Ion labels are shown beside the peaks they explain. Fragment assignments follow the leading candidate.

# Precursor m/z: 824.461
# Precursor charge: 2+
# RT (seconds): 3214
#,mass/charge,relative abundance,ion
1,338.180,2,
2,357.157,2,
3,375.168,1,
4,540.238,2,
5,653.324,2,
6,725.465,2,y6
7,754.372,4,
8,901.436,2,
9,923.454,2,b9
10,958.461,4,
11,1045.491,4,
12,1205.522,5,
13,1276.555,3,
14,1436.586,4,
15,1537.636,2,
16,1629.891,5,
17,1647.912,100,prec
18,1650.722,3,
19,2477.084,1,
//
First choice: RPGAEISPDLLQPVR (60%)

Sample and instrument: Peptides were produced with trypsin as the protease. Instrument of acquisition: timsTOF Pro.